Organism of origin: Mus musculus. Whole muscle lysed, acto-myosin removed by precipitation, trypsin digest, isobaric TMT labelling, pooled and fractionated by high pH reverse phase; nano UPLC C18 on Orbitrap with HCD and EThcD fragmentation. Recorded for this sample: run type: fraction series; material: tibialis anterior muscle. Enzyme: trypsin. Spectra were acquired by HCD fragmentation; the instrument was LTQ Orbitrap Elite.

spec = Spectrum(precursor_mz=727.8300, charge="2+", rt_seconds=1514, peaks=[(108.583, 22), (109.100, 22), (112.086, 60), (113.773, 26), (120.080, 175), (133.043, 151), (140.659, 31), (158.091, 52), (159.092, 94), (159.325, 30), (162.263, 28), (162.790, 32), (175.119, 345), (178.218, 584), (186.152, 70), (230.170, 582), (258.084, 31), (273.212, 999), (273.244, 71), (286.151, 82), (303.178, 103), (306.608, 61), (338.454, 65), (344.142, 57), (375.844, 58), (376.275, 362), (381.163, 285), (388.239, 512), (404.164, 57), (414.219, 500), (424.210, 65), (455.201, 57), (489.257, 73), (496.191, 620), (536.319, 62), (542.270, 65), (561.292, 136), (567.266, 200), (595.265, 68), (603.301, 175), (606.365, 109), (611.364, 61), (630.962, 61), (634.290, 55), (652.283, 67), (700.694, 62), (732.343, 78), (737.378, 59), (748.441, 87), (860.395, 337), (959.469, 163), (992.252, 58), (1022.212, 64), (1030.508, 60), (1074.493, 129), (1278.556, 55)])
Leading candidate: (+229.16)-C(+47.98)DVGAENWQR
Estimated confidence: probable
Modified residues: a TMT 6/10/11-plex tag on the N-terminus and trioxidation on C1 | Formula: C56[13C]4H92N17[15N]O22S | Monoisotopic mass: 1453.6459 Da | Bond coverage: 9 of 9 | Source protein: Myomesin-1 (Myom1, Q62234) | Location: 656-665 | Order not shown by the fragments: none
Marked peaks: 112.086 (immonium R-NH3), 158.091 (y1-NH3), 159.092 (immonium W), 175.119 (y1), 230.170 (tag ion), 286.151 (y2-NH3), 303.178 (y2), 381.163 (b1), 489.257 (y3), 496.191 (b2), 567.266 (a3), 595.265 (b3), 603.301 (y4), 652.283 (b4), 732.343 (y5), 860.395 (y7), 959.469 (y8), 1074.493 (y9)